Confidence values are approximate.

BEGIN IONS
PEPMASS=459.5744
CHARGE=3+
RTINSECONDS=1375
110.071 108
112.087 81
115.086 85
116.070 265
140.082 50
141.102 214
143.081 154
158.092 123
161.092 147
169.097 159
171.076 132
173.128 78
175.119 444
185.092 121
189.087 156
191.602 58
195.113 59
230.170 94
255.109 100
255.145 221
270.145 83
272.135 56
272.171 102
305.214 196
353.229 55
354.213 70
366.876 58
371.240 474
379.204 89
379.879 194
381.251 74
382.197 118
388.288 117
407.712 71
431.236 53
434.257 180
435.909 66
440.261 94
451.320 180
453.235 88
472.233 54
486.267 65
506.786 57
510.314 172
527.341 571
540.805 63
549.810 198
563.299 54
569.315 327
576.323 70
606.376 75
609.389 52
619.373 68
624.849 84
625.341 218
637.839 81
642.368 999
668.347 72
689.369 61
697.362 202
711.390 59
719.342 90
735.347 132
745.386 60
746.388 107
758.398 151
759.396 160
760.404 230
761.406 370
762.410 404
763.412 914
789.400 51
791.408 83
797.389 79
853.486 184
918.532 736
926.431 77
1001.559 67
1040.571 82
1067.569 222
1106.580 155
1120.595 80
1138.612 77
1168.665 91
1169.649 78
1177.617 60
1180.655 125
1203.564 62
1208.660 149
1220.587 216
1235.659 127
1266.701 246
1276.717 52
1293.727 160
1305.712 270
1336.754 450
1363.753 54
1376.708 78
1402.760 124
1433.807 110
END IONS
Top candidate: (+304.21)-EEGN(+0.98)DRPVR
Estimated confidence: 0.99
Modifications: a TMTpro tag on the N-terminus and deamidation on N4 | Formula: C50[13C]7H94N16[15N]2O21 | Calculated mass: 1375.7016 Da | Precursor error: -0.2 ppm | Explained intensity: 27% | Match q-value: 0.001 | Protein: Protein PRRC2C (Prrc2c, Q3TLH4) | Residues: 978-986 | Protein's organism: Mus musculus | Stretches of unproven order: P7-V8
Peak identities: 175.119 is y1; 371.240 is y3; 527.341 is y4; 642.368 is y5; 379.204 is y6²⁺; 407.712 is y7²⁺; 472.233 is y8²⁺; 434.257 is b1; 563.299 is b2; 735.347 is b4; 158.092 is y1-NH3; 353.229 is y3-H2O; 354.213 is y3-NH3; 510.314 is y4-NH3; 625.341 is y5-NH3; 797.389 is y7-NH3; 926.431 is y8-NH3; 1376.708 is precursor; 112.087 is imm(R-NH3); 305.214 is cleaved tag

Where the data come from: Sampled organism(s): Mus musculus. The sample: material: chondrocytes; extract: total protein (unenriched); fraction: 01. The protease here was trypsin. MS used: Orbitrap Fusion Lumos.